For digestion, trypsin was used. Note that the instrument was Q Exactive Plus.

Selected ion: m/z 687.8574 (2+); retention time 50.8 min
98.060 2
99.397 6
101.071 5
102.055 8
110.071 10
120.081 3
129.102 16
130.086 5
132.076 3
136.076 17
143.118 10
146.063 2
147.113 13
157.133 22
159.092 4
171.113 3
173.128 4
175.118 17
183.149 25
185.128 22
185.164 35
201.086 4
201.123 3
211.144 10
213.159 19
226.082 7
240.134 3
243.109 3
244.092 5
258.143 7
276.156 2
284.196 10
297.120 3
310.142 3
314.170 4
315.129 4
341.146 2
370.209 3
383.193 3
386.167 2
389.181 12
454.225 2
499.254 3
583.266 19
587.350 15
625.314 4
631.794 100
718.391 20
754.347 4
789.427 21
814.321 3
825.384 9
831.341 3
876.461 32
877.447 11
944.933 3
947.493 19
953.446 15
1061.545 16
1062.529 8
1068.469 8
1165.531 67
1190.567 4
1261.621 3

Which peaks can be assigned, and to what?
y(1)+ +R	175.12
y(5)+	587.35
y(6)+ +M	718.39
y(7)+ +A	789.43
y(8)+ +S	876.46
y(9)+ +A	947.49
y(10)+ +N	1061.55
y(12)+ +AE	1261.62
b(2)+ +LA	185.13
b(3)+ +E	314.17
b(5)+ +NA	499.25
a(2)+	157.13
int(AEN-H2O)	297.12
int(AEN)	315.13
int(AENA)	386.17
E immonium	102.06

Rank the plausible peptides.
- LAENASAMGELLR, probability 0.99

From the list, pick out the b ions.
b2, b3 and b5.

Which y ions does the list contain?
y1, y5, y6, y7, y8, y9, y10 and y12.